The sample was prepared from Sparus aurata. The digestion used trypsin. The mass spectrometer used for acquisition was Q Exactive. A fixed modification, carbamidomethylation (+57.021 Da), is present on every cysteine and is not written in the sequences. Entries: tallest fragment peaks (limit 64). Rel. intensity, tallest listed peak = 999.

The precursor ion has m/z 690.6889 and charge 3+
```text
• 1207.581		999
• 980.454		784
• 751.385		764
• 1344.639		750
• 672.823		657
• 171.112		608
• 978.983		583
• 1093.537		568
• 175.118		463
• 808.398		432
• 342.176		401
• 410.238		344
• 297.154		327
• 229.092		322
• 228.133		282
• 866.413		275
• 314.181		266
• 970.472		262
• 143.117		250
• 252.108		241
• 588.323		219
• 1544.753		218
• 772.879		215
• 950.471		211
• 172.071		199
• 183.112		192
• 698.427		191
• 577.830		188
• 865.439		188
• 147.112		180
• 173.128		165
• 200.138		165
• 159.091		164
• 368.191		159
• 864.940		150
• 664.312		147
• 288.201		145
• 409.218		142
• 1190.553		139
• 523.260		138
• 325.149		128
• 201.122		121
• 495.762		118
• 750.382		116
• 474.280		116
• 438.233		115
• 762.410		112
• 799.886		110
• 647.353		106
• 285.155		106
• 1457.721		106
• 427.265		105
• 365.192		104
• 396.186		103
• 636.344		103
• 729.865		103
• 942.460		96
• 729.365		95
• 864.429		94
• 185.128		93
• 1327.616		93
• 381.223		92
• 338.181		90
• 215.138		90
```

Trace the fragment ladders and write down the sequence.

Precursor m/z 690.6889 at 3+ works out to 2069.045 Da neutral mass.

Beginning at water plus a proton (19.018), read the y ions from the C-terminus:
y1 175.118: +156.100 = R
y2 288.201: +113.083 = L/I
y3 474.280: +186.079 = W
y4 588.323: +114.043 = N
y5 751.385: +163.062 = Y
y6 866.413: +115.028 = D
y7 980.454: +114.041 = N
y8 1093.537: +113.083 = L/I
y9 1207.581: +114.044 = N
y10 1344.639: +137.058 = H
y11 1457.721: +113.082 = L/I
y12 1544.753: +87.032 = S
Final y -> MH+: 525.30 = a gap, left open

For the b series, read from the N-terminus and start from a proton (1.007):
b2 171.112: +170.105 = a gap (could be A + V, or G + L/I, in either order)
b3 228.133: +57.021 = G
b4 342.176: +114.043 = N

Joining the ladders at b 342.176 and y 1544.753: 184.13 = a gap (could be A + L/I, in either order)

Sequence with mass gaps: {170.105}GN{184.13}SLHNLNDYNWLR. L stands for leucine or isoleucine, which have the same mass.

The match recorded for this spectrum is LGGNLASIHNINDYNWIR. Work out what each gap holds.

- LG: calculated 170.106, observed 170.105
- LA: calculated 184.121, observed 184.13
The peptide's calculated mass is 2069.044 Da.

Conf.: firm
Annotation:
m/z 1207.581: y9
m/z 980.454: y7
m/z 751.385: y5
m/z 1344.639: y10
m/z 672.823: y10 2+
m/z 171.112: b2
m/z 978.983: y17 2+
m/z 1093.537: y8
m/z 175.118: y1
m/z 808.398: y13 2+
m/z 342.176: b4
m/z 229.092: internal-GGN
m/z 228.133: b3
m/z 866.413: y6
m/z 314.181: a4
m/z 970.472: y17-NH3 2+
m/z 143.117: a2
m/z 252.108: internal-HN
m/z 588.323: y4
m/z 1544.753: y12
m/z 772.879: y12 2+
m/z 950.471: y16 2+
m/z 172.071: internal-GN
m/z 183.112: internal-SI-H2O
m/z 865.439: y14 2+ M+1
m/z 173.128: internal-SI-CO
m/z 200.138: a3
m/z 159.091: Imm-W
m/z 864.940: y14 2+
m/z 664.312: y10-NH3 2+
m/z 288.201: y2
m/z 409.218: internal-ASIH
m/z 1190.553: y9-NH3
m/z 325.149: b4-NH3
m/z 201.122: internal-SI
m/z 474.280: y3
m/z 438.233: b5-NH3
m/z 799.886: y13-NH3 2+
m/z 285.155: internal-GNL
m/z 1457.721: y11
m/z 365.192: internal-IHN
m/z 729.865: y11 2+ M+1
m/z 729.365: y11 2+
m/z 185.128: internal-LA
m/z 1327.616: y10-NH3
m/z 338.181: internal-SIH